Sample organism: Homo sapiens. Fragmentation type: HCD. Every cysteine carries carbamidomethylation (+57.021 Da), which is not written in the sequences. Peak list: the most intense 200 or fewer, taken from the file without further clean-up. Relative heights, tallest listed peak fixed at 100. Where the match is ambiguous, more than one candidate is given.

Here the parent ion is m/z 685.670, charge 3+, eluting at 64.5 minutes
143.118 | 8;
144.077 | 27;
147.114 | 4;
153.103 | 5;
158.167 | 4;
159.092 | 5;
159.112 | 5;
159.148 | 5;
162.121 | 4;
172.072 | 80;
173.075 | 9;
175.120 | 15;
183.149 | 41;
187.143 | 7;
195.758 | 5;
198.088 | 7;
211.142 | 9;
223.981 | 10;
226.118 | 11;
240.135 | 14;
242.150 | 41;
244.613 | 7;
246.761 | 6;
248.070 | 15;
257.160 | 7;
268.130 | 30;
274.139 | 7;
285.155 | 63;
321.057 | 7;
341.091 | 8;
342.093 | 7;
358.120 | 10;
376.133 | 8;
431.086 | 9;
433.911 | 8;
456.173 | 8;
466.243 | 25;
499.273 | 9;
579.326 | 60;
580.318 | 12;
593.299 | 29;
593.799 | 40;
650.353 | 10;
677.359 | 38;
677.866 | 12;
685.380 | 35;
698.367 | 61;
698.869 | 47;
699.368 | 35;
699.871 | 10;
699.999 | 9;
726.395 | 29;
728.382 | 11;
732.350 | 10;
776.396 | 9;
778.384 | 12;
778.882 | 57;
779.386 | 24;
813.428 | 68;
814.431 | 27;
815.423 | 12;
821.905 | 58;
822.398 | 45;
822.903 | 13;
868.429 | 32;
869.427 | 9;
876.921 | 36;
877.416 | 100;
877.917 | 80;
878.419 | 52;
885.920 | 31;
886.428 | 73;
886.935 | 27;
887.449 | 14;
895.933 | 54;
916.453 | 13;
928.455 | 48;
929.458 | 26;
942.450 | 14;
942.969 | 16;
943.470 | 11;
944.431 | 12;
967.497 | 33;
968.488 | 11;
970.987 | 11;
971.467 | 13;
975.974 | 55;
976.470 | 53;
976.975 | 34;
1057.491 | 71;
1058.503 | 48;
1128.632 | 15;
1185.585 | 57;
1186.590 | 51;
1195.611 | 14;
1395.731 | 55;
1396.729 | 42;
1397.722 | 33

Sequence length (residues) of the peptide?
It has 17 residues.

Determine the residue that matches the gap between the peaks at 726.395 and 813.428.
gap=87.033; residue=serine (S); residue mass=87.032

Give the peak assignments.
y14-NH3++ (877.416), y14-NH3++ 13C (877.917), b2 (172.072), y8 (1057.491), y6 (813.428), b3 (285.155), y11++ (698.367), y4 (579.326), y13++ (821.905), y9 (1185.585), y11 (1395.731), y14-NH3++ 13C2 (878.419), y9 13C (1186.590), y7 (928.455), y8 13C (1058.503), y11++ 13C (698.869), y11 13C (1396.729), int. LQ (242.150), int. PI-CO (183.149), y9++ 13C (593.799), y14-H2O++ (876.921), y11++ 13C2 (699.368), y11 13C2 (1397.722), y14++ (885.920), b3-NH3 (268.130), y5 (726.395), y9++ (593.299), a2 (144.077), y6 13C (814.431), y7 13C (929.458), y3 (466.243), int. SC (248.070), y12++ (778.384), y16++ (970.987), y11++ 13C3 (699.871), int. CPIK (499.273), int. PI (211.142), b2 13C (173.075), a3 (257.160)

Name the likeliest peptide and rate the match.
NGLQSCPIKEDSFLQRY
Confidence: 99%
Not ruled out: n/a

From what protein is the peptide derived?
Epidermal growth factor receptor (EGFR, P00533), residues 1053 to 1069.